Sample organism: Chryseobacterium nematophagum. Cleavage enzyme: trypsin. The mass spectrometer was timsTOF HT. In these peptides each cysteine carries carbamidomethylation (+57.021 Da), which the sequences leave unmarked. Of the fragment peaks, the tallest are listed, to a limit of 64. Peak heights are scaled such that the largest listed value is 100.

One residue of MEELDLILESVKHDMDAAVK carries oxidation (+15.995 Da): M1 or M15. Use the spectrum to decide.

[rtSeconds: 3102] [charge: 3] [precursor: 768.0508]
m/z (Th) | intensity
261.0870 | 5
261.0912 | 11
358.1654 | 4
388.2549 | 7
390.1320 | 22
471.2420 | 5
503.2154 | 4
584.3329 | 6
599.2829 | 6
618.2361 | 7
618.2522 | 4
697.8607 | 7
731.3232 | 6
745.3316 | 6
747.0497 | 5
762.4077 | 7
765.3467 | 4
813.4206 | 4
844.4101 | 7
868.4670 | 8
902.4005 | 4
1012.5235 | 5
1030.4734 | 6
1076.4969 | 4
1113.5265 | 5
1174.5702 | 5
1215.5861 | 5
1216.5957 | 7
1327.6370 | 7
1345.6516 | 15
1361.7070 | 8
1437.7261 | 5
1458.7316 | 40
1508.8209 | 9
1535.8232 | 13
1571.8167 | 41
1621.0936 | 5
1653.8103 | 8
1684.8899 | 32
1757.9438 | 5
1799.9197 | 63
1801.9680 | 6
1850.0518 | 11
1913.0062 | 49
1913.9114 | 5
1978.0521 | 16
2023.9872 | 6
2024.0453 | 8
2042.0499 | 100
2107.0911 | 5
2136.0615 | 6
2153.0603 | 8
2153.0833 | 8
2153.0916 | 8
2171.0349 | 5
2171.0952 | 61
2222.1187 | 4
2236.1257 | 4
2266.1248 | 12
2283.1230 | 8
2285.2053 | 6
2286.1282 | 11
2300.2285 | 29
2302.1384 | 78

The modification is on M15: MEELDLILESVKHDM[Oxidation]DAAVK. y16+ at 1799.9197, y18+ at 2042.0499 and y19+ at 2171.0952 can be explained by M15 but not by M1.

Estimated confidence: confident
Fragment matches:
261.0912	b2+
388.2549	y4+
390.1320	b3+
471.2420	int(ELDL)
503.2154	b4+
618.2361	b5+
731.3232	b6+
765.3467	y7+
844.4101	b7+
902.4005	y8+
1012.5235	y18-H2O++
1216.5957	y11+
1327.6370	y12-H2O+
1345.6516	y12+
1458.7316	y13+
1571.8167	y14+
1684.8899	y15+
1799.9197	y16+
1913.0062	y17+
1978.0521	y18-CH4SO+
2024.0453	y18-H2O+
2042.0499	y18+
2107.0911	y19-CH4SO+
2153.0833	y19-H2O+
2171.0952	y19+
2302.1384	prec+